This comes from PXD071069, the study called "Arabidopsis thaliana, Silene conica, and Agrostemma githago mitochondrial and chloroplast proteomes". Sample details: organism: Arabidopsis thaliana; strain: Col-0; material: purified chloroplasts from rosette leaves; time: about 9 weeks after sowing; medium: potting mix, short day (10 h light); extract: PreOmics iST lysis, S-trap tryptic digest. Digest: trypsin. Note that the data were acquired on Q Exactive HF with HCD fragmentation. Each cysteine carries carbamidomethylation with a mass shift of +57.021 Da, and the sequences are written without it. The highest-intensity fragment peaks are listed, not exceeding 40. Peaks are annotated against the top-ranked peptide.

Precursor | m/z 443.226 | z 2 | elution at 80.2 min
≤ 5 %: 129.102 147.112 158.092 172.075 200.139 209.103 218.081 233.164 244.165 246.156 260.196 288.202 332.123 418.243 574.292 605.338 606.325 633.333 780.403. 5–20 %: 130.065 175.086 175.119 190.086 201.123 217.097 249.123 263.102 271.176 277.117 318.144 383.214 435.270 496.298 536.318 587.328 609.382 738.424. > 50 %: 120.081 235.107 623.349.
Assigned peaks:
m/z 120.08: imm. F
m/z 158.09: y1-NH3
m/z 175.12: y1
m/z 235.11: a2
m/z 249.12: internal TF
m/z 263.10: b2
m/z 271.18: y2-NH3
m/z 288.20: y2
m/z 332.12: b3-H2O
m/z 418.24: y3-NH3
m/z 435.27: y3
m/z 536.32: y4
m/z 605.34: y5-H2O
m/z 606.33: y5-NH3
m/z 623.35: y5
Sequence: DFSTFIR (0.99)
Modifications: none
Formula: C41H60N10O12
Monoisotopic mass: 884.4392 Da
Share of listed intensity explained: 73%
Measured neutral mass: 884.437 Da